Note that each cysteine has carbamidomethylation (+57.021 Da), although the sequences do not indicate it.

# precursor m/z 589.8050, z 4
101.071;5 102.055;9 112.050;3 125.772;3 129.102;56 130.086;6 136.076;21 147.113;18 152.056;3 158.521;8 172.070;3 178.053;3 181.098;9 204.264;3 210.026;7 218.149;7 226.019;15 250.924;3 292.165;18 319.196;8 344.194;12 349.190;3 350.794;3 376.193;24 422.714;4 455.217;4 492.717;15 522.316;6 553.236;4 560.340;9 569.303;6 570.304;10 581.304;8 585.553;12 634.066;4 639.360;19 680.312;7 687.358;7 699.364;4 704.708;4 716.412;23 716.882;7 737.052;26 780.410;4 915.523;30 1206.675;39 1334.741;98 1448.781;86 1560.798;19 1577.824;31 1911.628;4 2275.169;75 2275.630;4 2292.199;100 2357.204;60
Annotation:
| m/z | ion |
|---|---|
| 101.071 | imm Q |
| 102.055 | imm E |
| 129.102 | y1-H2O+ |
| 130.086 | y1-NH3+ |
| 136.076 | imm Y |
| 147.113 | y1+ |
| 172.070 | int(NG) |
| 181.098 | b2-CH4SO+ |
| 218.149 | y2+ |
| 292.165 | int(YK) |
| 319.196 | y3+ |
| 522.316 | y10++ |
| 560.340 | y5+ |
| 585.553 | prec-NH3++++ |
| 639.360 | y12++ |
| 680.312 | b6+ |
| 704.708 | y20+++ |
| 737.052 | y21+++ |
| 780.410 | y15-H2O++ |
| 915.523 | y9+ |
| 1206.675 | y11+ |
| 1334.741 | y13+ |
| 1448.781 | y14+ |
| 1560.798 | y15-NH3+ |
| 1577.824 | y15+ |
Proposed peptides:
#1 M(ox)PYKGSVENGAYKAQGVQLTAK, high
Mods: oxidation on M1 | Calculated mass: 2355.1893 Da | Matched intensity: 56% | Bonds covered: 14 of 21 | Observed mass: 2355.191 Da

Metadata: Sample origin: Escherichia coli. The proteins had been digested by trypsin. Analysis was carried out on Q Exactive Plus. The software merged each recognised isotope cluster into one peak at charge 1.